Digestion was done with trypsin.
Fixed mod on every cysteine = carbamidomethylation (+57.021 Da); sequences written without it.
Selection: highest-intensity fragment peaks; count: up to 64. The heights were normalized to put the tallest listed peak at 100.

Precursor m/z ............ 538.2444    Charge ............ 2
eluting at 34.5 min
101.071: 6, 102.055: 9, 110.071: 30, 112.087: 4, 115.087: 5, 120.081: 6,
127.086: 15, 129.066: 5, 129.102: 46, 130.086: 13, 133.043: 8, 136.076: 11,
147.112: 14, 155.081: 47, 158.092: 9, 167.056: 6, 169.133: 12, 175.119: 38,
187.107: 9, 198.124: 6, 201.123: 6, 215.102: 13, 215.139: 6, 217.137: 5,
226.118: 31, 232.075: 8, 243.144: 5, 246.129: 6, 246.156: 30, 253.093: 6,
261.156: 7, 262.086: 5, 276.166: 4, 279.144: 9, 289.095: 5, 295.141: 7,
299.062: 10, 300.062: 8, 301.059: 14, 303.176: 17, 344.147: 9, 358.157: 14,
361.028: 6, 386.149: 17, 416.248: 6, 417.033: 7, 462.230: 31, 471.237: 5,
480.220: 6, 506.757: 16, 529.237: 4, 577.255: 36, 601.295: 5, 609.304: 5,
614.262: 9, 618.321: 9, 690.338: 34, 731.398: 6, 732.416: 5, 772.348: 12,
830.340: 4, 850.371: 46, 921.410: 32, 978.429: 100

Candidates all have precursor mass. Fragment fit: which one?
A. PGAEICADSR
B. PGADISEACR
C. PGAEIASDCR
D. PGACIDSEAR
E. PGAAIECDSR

Select D (PGACIDSEAR).

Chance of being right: 99%
Identified fragments:
m/z 978.43: y9
m/z 155.08: b2
m/z 850.37: y7
m/z 175.12: y1
m/z 577.26: y5
m/z 690.34: y6
m/z 921.41: y8
m/z 226.12: b3
m/z 462.23: y4
m/z 246.16: y2
m/z 386.15: b4
m/z 127.09: a2
m/z 614.26: b6
m/z 102.06: E immonium
m/z 158.09: y1-17
m/z 133.04: C(cam) immonium
m/z 232.08: int AC
m/z 101.07: int GA-28
m/z 198.12: a3
m/z 289.10: int GAC
m/z 129.07: int GA
m/z 529.24: parent-18^2
m/z 830.34: b8
m/z 112.09: R-17 immonium